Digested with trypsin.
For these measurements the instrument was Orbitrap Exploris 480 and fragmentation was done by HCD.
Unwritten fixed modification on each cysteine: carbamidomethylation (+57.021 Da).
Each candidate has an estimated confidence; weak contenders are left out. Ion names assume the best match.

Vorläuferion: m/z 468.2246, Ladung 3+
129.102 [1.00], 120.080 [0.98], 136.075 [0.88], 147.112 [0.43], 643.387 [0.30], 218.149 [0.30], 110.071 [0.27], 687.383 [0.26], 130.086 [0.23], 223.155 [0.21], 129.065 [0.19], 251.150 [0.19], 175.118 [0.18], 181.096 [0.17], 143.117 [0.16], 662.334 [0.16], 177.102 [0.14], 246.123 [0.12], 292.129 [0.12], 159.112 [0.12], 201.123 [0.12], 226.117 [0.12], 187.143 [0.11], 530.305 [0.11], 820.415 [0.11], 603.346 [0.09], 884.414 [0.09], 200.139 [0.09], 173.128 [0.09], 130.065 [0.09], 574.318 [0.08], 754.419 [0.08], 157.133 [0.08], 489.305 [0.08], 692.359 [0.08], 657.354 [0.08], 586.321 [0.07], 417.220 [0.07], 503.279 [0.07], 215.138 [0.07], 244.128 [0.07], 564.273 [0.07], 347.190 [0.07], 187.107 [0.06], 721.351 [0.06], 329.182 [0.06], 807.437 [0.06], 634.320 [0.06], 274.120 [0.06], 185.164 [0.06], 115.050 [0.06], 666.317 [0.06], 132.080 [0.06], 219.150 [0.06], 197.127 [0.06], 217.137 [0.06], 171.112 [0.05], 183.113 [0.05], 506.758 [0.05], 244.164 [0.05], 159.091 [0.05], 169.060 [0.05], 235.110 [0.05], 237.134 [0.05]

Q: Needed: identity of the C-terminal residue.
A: Lysine (K).

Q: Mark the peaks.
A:
120.080: immonium F
129.065: b2
129.102: y1-H2O
130.086: y1-NH3
136.075: immonium Y
147.112: y1
200.139: y2-H2O
201.123: y2-NH3
218.149: y2
219.150: y2 13C
329.182: y3-H2O
347.190: y3
503.279: y5
506.758: y9 2+
564.273: y10 2+
574.318: y6
634.320: y12-CH4SO 2+
657.354: y7-CH4SO
666.317: y12 2+
721.351: y7
820.415: y8-CH4SO
884.414: y8

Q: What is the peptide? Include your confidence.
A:
  AGFDKYM(+15.99)AGVEAK (confidence 0.99)

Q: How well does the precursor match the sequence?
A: The theoretical value, m/z 468.2272, yields a relative error of -5.6 ppm.

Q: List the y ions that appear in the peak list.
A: y1, y2, y3, y5, y6, y7, y8, y9, y10 and y12.

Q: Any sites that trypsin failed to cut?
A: Missed cleavage count: 1; located after K5.